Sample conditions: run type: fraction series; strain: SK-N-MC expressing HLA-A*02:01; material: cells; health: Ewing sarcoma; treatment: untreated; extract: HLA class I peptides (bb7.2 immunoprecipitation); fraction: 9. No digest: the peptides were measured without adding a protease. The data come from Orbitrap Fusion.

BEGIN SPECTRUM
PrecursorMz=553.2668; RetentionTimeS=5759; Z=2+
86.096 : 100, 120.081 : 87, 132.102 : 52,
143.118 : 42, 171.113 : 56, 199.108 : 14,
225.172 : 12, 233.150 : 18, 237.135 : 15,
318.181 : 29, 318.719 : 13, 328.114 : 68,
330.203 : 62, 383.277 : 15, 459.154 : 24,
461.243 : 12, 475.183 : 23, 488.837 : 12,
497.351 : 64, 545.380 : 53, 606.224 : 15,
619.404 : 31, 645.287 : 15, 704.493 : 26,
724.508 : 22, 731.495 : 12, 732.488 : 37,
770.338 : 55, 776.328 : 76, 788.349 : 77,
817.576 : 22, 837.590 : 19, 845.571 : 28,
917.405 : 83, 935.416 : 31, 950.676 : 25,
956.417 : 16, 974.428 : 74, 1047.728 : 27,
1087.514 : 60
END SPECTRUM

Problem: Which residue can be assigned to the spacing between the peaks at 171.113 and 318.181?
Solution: Observed 147.068, residue mass 147.068, matched to phenylalanine (F).

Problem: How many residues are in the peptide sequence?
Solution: Its length is 10 residues.

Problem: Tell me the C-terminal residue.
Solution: The residue is leucine or isoleucine (L/I).

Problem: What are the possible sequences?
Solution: AVFPDDMPTL
Confidence in the match: almost certain, 99%

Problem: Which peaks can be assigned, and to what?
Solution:
ion	m/z
imm L/I	86.096
imm F	120.081
y8-H2O	917.405
y7	788.349
b7	776.328
b9	974.428
internal-PDD	328.114
y3	330.203
b2	171.113
y7-H2O	770.338
y1	132.102
a2	143.118
y8	935.416
b3	318.181
internal-PDDM	459.154
internal-FPDD	475.183
y2	233.150
b9-H2O	956.417
b6	645.287
internal-PT	199.108
y4	461.243

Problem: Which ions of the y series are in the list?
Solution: y1, y2, y3, y4, y7 and y8.